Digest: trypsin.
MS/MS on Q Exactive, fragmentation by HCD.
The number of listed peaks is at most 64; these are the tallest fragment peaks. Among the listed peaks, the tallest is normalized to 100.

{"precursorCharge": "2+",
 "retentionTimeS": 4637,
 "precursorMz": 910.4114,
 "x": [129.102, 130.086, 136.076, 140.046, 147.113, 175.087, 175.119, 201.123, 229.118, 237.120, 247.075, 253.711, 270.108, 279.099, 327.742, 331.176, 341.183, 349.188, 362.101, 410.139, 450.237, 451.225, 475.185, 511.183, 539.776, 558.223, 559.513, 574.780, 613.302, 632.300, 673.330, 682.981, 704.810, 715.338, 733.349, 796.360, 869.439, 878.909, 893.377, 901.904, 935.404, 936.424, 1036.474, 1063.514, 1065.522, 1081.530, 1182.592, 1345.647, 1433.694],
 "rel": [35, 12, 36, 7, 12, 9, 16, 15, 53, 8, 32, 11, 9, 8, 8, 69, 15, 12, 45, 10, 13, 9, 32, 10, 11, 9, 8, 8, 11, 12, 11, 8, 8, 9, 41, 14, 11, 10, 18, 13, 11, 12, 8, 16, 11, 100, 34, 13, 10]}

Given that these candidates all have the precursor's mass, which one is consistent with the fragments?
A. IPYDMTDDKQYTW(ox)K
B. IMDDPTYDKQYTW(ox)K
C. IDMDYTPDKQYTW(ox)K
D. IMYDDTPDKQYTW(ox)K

It's C: IDMDYTPDKQYTW(ox)K. For the b and y ions, the match counts are 5 for A, 8 for B, 12 for C and 7 for D.

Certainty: 0.90
Fragment ions: [(147.113, "y1"), (349.188, "y2"), (450.237, "y3"), (613.302, "y4"), (869.439, "y6"), (1081.530, "y8"), (1182.592, "y9"), (1345.647, "y10"), (673.330, "y10++"), (796.360, "y12++"), (229.118, "b2"), (475.185, "b4"), (129.102, "y1-H2O"), (130.086, "y1-NH3"), (331.176, "y2-H2O"), (1063.514, "y8-H2O"), (201.123, "a2"), (901.904, "parent-NH3++"), (247.075, "int(DM)"), (279.099, "int(DY)"), (341.183, "int(PDK)"), (362.101, "int(DMD)"), (410.139, "int(MDY)"), (511.183, "int(MDYT)"), (733.349, "int(PDKQYT)"), (136.076, "imm(Y)")]